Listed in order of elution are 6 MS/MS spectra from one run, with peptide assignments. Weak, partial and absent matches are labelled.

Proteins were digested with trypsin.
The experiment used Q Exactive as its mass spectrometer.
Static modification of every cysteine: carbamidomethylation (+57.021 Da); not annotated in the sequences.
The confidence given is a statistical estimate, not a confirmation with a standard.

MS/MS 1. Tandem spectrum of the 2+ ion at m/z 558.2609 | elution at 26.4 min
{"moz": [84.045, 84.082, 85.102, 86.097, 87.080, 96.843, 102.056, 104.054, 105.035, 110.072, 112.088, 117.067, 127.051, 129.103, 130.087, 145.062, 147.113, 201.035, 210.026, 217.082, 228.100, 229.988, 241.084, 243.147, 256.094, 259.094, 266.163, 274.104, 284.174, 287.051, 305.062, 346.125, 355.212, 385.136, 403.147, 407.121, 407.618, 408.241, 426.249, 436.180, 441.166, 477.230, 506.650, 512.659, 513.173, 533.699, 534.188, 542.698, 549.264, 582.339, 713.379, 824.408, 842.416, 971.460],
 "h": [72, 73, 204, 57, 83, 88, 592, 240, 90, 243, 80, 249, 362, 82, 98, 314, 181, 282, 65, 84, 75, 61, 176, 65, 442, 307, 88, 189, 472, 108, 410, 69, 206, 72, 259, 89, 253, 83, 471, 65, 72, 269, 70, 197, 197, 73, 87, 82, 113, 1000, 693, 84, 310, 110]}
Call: GSEEMGVAAHK (near certain)
Monoisotopic mass: 1114.5077 Da
Share of listed intensity explained: 74%
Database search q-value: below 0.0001
Peak identities:
147.11 y1
284.17 y2
355.21 y3
426.25 y4
582.34 y6
713.38 y7
842.42 y8
971.46 y9
145.06 b2
274.10 b3
403.15 b4
534.19 b5
129.10 y1-H2O
130.09 y1-NH3
266.16 y2-H2O
824.41 y8-H2O
477.23 y9-H2O^2+
127.05 b2-H2O
256.09 b3-H2O
385.14 b4-H2O
117.07 a2
549.26 p-H2O^2+
217.08 internal-SE
241.08 internal-EE-H2O
259.09 internal-EE
346.13 internal-SEE
84.05 Imm-E-H2O
84.08 Imm-K-NH3
102.06 Imm-E
104.05 Imm-M
110.07 Imm-H

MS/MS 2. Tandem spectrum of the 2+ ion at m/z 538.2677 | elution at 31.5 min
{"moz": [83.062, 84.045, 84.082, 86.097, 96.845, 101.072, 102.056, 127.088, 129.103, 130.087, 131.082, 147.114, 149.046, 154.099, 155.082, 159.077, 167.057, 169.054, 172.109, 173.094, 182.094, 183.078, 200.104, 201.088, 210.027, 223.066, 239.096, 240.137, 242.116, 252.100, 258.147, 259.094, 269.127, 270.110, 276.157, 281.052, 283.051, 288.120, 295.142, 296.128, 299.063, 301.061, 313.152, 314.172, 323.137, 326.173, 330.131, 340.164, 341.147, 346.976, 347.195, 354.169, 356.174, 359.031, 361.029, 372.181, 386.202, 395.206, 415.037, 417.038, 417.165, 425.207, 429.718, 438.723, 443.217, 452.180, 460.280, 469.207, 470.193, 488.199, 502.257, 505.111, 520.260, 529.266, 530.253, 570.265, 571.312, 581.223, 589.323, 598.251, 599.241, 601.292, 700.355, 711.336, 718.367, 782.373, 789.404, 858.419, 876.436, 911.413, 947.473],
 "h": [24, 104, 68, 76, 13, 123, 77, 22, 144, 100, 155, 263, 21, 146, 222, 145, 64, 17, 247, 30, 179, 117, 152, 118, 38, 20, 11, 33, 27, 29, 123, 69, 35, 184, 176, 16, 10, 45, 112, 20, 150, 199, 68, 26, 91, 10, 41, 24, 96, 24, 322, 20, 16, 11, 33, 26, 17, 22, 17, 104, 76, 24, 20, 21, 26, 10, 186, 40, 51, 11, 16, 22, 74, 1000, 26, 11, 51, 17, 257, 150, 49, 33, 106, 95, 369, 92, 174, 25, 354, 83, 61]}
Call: QASAEEIAEK (near certain)
Monoisotopic mass: 1074.5193 Da
Share of listed intensity explained: 78%
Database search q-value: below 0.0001
Peak identities:
147.11 y1
276.16 y2
347.20 y3
460.28 y4
589.32 y5
718.37 y6
789.40 y7
395.21 y7^2+
876.44 y8
438.72 y8^2+
947.47 y9
200.10 b2
129.10 y1-H2O
130.09 y1-NH3
258.15 y2-H2O
571.31 y5-H2O
700.36 y6-H2O
386.20 y7-H2O^2+
858.42 y8-H2O
429.72 y8-H2O^2+
182.09 b2-H2O
183.08 b2-NH3
269.13 b3-H2O
270.11 b3-NH3
340.16 b4-H2O
341.15 b4-NH3
469.21 b5-H2O
470.19 b5-NH3
598.25 b6-H2O
599.24 b6-NH3
711.34 b7-H2O
782.37 b8-H2O
911.41 b9-H2O
101.07 a1
172.11 a2
529.27 p-H2O^2+
131.08 internal-AS-CO
159.08 internal-AS
173.09 internal-AE-CO
201.09 internal-AE
259.09 internal-EE
288.12 internal-SAE
314.17 internal-EIA
330.13 internal-AEE
354.17 internal-EEI-H2O
372.18 internal-EEI
417.17 internal-SAEE
443.22 internal-AEEI
84.05 Imm-E-H2O
84.08 Imm-K-NH3
86.10 Imm-L/I
102.06 Imm-E

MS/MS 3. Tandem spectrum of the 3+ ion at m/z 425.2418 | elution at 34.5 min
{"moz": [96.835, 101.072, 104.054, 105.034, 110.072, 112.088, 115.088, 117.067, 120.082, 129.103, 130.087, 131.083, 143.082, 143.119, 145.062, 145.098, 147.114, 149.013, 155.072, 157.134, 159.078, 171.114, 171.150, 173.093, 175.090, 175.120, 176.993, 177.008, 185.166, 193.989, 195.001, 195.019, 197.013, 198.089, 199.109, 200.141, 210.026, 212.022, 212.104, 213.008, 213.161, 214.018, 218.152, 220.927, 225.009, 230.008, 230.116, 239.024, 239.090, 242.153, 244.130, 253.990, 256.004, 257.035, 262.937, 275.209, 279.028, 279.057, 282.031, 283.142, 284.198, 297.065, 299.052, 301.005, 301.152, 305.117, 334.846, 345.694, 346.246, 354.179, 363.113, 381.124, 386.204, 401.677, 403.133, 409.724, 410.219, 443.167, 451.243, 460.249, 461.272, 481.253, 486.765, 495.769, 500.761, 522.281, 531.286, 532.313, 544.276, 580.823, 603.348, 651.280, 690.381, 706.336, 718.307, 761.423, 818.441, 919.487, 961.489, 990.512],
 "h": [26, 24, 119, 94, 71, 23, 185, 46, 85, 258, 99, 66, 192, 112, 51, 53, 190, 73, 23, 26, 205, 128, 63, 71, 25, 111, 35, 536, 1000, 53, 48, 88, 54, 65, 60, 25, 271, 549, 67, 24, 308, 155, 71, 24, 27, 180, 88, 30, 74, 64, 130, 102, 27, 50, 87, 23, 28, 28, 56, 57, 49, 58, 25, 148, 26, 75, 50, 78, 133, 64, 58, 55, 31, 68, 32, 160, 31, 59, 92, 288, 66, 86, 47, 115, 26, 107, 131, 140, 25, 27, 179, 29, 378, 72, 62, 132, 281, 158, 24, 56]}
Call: LVAATGASAADKAK (likely) or IVAATGASAADKAK (long shot)
The I/L forms fit the peaks equally well.
Peak identities (top candidate):
147.11 y1
218.15 y2
346.25 y3
461.27 y4
532.31 y5
603.35 y6
690.38 y7
345.69 y7^2+
761.42 y8
818.44 y9
409.72 y9^2+
919.49 y10
460.25 y10^2+
990.51 y11
495.77 y11^2+
531.29 y12^2+
580.82 y13^2+
213.16 b2
284.20 b3
129.10 y1-H2O
130.09 y1-NH3
200.14 y2-H2O
451.24 y10-H2O^2+
486.77 y11-H2O^2+
522.28 y12-H2O^2+
185.17 a2
115.09 internal-AA-CO
131.08 internal-TG-CO
143.08 internal-AA
143.12 internal-VA-CO
145.10 internal-AT-CO
159.08 internal-TG
171.11 internal-VA
173.09 internal-AT
212.10 internal-ATG-H2O
230.12 internal-ATG
242.15 internal-VAA
244.13 internal-DK
301.15 internal-AATG
386.20 internal-AADK

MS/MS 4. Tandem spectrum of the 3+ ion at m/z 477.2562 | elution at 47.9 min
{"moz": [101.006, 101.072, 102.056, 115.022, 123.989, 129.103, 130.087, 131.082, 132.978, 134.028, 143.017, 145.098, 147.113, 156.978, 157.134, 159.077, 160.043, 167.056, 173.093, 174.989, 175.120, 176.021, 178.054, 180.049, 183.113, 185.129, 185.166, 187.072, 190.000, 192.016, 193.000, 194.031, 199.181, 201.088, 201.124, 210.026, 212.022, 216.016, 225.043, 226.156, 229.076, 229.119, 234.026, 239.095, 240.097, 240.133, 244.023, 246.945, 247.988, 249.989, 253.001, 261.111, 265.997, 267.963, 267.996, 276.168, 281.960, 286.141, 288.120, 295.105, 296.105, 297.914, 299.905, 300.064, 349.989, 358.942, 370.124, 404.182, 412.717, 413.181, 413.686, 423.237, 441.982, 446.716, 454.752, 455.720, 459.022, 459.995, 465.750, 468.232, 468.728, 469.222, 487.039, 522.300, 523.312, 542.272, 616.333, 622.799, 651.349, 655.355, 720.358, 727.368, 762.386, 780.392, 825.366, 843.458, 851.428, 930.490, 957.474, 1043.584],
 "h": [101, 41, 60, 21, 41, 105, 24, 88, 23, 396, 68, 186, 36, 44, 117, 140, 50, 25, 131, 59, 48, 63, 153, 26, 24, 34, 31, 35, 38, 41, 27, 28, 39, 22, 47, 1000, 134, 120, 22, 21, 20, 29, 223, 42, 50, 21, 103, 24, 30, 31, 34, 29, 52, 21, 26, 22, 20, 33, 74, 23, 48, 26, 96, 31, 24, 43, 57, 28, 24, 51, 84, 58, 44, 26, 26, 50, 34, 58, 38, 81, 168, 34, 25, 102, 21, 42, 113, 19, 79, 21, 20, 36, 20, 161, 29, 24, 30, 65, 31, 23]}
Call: TGEVLSVQPKEDK (very likely)
Monoisotopic mass: 1428.7460 Da
Share of listed intensity explained: 13%
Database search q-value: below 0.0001
Peak identities:
147.11 y1
616.33 y5
843.46 y7
930.49 y8
465.75 y8^2+
1043.58 y9
159.08 b2
288.12 b3
129.10 y1-H2O
130.09 y1-NH3
727.37 y6-NH3
131.08 a2
101.07 Imm-Q
102.06 Imm-E

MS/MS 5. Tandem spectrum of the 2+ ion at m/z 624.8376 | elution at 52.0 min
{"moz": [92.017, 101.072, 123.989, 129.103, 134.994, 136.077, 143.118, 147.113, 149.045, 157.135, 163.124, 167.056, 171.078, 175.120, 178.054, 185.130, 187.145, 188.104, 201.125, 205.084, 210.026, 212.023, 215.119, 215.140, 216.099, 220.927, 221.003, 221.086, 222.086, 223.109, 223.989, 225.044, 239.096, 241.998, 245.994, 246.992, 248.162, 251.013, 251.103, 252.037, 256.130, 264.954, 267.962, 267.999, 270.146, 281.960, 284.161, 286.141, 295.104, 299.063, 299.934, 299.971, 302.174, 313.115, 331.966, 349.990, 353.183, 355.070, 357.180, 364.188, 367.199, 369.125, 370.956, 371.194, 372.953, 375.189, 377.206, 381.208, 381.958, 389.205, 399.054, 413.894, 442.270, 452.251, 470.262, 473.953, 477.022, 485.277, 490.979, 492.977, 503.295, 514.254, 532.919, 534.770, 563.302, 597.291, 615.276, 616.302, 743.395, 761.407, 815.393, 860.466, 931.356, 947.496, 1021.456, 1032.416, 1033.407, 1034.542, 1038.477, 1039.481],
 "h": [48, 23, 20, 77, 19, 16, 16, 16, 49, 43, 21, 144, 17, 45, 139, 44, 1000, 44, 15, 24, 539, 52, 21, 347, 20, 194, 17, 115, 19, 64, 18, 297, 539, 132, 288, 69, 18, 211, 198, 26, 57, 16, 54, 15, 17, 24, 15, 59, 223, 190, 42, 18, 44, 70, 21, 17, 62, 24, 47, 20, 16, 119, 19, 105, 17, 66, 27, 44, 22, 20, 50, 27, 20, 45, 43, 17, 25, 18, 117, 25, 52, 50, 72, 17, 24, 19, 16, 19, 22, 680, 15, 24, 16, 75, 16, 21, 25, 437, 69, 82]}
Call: TISSVPTSVETK (near certain)
Monoisotopic mass: 1247.6609 Da
Share of listed intensity explained: 35%
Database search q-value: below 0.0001
Peak identities:
147.11 y1
248.16 y2
377.21 y3
563.30 y5
761.41 y7
381.21 y7^2+
1034.54 y10
215.14 b2
302.17 b3
389.21 b4
129.10 y1-H2O
743.40 y7-H2O
284.16 b3-H2O
371.19 b4-H2O
470.26 b5-H2O
187.15 a2
286.14 internal-PTS
514.25 internal-PTSVE

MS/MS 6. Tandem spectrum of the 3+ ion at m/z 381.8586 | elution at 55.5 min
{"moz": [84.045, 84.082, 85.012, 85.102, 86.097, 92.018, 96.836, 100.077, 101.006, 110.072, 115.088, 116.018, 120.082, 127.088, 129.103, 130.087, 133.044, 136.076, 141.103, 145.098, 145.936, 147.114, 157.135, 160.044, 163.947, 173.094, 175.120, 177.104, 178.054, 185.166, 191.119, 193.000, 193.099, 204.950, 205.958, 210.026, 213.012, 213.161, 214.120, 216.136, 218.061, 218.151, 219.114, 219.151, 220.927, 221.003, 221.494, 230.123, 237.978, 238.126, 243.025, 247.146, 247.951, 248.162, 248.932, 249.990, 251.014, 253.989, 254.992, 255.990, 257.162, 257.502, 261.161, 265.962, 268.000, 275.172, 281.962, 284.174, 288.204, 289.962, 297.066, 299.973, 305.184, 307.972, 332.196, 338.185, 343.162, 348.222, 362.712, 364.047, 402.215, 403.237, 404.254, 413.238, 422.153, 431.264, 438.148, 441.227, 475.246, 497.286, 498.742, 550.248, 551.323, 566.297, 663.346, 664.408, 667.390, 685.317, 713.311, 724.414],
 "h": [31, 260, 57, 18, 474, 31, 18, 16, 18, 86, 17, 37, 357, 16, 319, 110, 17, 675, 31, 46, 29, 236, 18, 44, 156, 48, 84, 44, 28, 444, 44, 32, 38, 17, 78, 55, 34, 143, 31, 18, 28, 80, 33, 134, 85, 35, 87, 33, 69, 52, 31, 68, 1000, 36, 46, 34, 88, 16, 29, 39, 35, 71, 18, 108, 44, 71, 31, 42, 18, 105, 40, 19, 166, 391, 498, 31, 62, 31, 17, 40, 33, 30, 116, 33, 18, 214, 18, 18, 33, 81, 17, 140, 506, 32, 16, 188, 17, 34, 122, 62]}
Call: KFGCGYVGGAK (near certain)
Monoisotopic mass: 1142.5543 Da
Share of listed intensity explained: 33%
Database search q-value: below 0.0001
Peak identities:
147.11 y1
218.15 y2
275.17 y3
332.20 y4
431.26 y5
216.14 y5^2+
550.25 b5
713.31 b6
129.10 y1-H2O
130.09 y1-NH3
257.16 y3-H2O
685.32 a6
214.12 internal-VGG
422.15 internal-FGCG
438.15 internal-GCGY
84.08 Imm-K-NH3
120.08 Imm-F
133.04 Imm-C(cam)
136.08 Imm-Y